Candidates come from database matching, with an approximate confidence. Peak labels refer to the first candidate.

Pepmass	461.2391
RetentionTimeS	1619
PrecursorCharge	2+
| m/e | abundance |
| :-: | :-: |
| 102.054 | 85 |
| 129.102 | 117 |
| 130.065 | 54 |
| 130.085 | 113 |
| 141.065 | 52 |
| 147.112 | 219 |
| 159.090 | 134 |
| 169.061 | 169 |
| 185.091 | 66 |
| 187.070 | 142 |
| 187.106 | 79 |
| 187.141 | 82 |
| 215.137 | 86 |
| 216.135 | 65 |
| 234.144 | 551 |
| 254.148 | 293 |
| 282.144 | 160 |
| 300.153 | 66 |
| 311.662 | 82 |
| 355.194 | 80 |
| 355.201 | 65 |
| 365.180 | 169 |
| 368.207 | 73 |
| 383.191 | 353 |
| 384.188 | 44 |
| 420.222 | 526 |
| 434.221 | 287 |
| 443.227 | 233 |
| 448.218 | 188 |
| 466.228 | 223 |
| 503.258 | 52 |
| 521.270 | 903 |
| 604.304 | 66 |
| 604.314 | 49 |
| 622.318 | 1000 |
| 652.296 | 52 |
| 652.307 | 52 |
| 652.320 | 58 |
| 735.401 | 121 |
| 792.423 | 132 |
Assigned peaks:
a1 102.054
y1-H2O 129.102
y1-NH3 130.085
y1 147.112
imm W 159.090
b2-H2O 169.061
b2 187.070
internal LT-CO 187.141
internal LT 215.137
y2-H2O 216.135
y2 234.144
b3-H2O 282.144
b3 300.153
y5²⁺ 311.662
y6²⁺ 368.207
b4-H2O 383.191
b4-H2O M+1 384.188
y3 420.222
y4-H2O 503.258
y4 521.270
y5-H2O 604.304
y5 622.318
y6 735.401
y7 792.423
Best candidate: EGLTTWSK
Match confidence: confident, 99%
Modified residues: none; Elemental formula: C41H64N10O14; Bond coverage: 7 of 7; Order not fixed by the main ion series: none

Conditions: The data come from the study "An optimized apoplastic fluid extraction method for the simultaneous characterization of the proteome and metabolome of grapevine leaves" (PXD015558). Species sampled: Vitis vinifera. Apoplastic fluid from vacuum-infiltrated leaves; proteins precipitated with ammonium acetate in methanol, separated by 1D gel into two fractions, in-gel trypsin digestion; nanoLC425 Eksigent coupled to a TripleTOF 6600, search against NCBI Vitis vinifera. Recorded for this sample: material: leaf apoplastic fluid; extract: apoplastic proteins, methanol/ammonium acetate precipitated, in-gel trypsin digest. Enzymatic digestion was performed using trypsin. MS/MS acquired on TripleTOF 6600.